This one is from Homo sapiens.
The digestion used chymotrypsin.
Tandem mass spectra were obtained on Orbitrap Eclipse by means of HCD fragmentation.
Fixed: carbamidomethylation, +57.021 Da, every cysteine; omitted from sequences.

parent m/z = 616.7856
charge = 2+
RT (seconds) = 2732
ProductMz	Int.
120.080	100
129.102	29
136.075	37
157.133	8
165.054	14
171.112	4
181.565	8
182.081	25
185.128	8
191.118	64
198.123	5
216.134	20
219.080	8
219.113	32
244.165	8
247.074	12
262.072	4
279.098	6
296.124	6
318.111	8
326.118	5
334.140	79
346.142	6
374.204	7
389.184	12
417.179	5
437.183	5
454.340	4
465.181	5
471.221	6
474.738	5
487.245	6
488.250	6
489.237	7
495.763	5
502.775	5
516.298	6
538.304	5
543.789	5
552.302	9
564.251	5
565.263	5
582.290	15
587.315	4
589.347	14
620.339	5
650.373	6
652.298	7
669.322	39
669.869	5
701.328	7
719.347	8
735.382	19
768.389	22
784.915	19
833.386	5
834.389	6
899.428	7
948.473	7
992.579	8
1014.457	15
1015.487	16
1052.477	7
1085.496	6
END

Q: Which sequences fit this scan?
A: FADMVSKSANY
Certainty: 99%

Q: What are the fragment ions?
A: y1 (182.081), y2 (296.124), y5 (582.290), y6 (669.322), y7 (768.389), y8 (899.428), y9 (1014.457), y10 (1085.496), b2 (219.113), b3 (334.140), b4 (465.181), b5 (564.251), y2-NH3 (279.098), y5-NH3 (565.263), y6-NH3 (652.298), a2 (191.118), a4 (437.183), internal SK-H2O (198.123), internal SK (216.134), internal DM-CO (219.080), internal DM (247.074), internal ADM (318.111), internal DMV (346.142), internal SKSA (374.204), internal ADMV (417.179), imm. F (120.080), imm. Y (136.075)

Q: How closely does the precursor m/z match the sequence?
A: Against the calculated m/z of 616.7844, the error is +1.9 ppm.

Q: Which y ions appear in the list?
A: y1, y2, y5, y6, y7, y8, y9 and y10.